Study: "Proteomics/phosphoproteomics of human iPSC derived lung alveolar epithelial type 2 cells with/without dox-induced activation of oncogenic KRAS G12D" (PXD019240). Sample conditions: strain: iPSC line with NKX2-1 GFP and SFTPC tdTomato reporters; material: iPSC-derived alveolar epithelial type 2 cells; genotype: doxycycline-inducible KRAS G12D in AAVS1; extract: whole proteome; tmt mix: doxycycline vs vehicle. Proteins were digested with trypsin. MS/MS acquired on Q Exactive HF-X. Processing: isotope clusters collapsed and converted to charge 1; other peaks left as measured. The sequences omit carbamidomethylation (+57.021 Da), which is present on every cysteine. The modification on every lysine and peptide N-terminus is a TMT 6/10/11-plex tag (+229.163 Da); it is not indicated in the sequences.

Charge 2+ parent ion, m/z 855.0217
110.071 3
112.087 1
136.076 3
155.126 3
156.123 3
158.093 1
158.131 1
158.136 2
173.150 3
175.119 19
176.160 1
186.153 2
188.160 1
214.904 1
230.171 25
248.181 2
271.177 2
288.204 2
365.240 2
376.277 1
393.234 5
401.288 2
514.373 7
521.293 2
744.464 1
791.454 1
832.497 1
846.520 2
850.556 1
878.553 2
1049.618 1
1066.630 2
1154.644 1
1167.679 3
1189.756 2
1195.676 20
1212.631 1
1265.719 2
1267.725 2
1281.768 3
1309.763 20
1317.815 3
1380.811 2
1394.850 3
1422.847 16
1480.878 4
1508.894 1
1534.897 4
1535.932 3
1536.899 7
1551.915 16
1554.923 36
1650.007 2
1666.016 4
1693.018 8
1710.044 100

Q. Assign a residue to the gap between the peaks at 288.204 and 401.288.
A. The peaks are 113.084 apart, matching leucine or isoleucine (L/I) with residue mass 113.084.

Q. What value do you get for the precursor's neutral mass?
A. 1708.029 Da, where the mass equals 2 times (m/z − 1.00728).

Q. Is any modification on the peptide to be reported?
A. No modification to report.

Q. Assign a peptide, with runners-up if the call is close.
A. YQKSTELLIR, 99%

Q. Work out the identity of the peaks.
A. 230.171: intact tag | 1195.676: b6 | 175.119: y1 | 514.373: y4 | 393.234: b1 | 1167.679: a6 | 136.076: Imm-Y | 365.240: a1 | 521.293: b2 | 1066.630: b5 | 288.204: y2 | 878.553: b3 | 271.177: y2-17 | 401.288: y3 | 744.464: y6 | 112.087: Imm-R-17 | 158.093: y1-17 | 850.556: a3

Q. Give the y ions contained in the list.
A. y1, y2, y3, y4 and y6.

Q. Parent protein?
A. Histone H3.3 (H3-3A, P84243), residues 55 to 64; it is shared, with other genes numbering 5.

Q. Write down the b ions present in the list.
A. b1, b2, b3, b5 and b6.

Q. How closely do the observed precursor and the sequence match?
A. Calculated m/z 855.0217 implies an error of 0.0 ppm.